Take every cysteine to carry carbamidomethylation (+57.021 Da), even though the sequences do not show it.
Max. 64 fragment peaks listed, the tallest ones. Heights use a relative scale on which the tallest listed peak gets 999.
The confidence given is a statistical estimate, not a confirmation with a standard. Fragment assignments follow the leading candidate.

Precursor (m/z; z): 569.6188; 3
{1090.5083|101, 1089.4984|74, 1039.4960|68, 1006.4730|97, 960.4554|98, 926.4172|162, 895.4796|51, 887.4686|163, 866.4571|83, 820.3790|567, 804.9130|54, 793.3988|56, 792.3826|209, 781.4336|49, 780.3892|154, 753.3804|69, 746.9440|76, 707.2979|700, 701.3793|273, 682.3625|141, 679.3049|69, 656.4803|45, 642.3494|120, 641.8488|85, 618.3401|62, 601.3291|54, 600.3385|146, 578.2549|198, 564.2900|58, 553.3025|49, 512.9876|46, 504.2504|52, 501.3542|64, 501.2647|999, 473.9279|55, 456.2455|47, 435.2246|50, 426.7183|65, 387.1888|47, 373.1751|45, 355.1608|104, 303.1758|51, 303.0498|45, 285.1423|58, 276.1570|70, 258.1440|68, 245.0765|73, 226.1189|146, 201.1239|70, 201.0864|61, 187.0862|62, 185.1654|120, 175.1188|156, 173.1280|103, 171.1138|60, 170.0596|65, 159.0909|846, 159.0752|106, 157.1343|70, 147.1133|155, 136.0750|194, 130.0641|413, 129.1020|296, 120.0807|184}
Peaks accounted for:
147.11  y1+
276.16  y2+
501.26  y4+
600.34  y5+
701.38  y6+
887.47  y7+
578.25  b4+
707.30  b5+
820.38  b6+
1006.47  b7+
129.10  y1-H2O+
258.14  y2-H2O+
387.19  y3-NH3+
435.22  y7-H2O++
1089.50  b8-H2O+
679.30  a5+
173.13  int. TV-CO
201.12  int. TV
226.12  int. PQ
355.16  int. PQE
136.08  imm. Y
159.09  imm. W
1090.51  b8-H2O+ iso1
Possible identities:
- RYEEELWTVPQEK (99%)
Modifications: none; Formula: C77H115N19O25; Calculated mass: 1705.8312 Da; Cleavages seen: 8 of 12; Protein match: La-related protein 1 (larp-1, D5MCN2); Location: 839-851; Organism: Caenorhabditis elegans; Observed mass: 1705.835 Da

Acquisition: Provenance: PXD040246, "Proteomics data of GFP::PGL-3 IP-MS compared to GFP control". The biological source of the sample is Caenorhabditis elegans. Embryo extracts incubated with GFP-Trap beads, washed, boiled in SDS buffer, SDS-PAGE and in-gel digestion; nanoLC (C18, 73-min gradient) on Orbitrap Exploris 480 with FAIMS Pro (CV -45/-65), DDA, label-free quantification. The sample: material: embryos; treatment: heat stress (26 °C); extract: GFP-Trap immunoprecipitation. The proteins underwent trypsin digestion. Which instrument and fragmentation? Orbitrap Exploris 480 and HCD.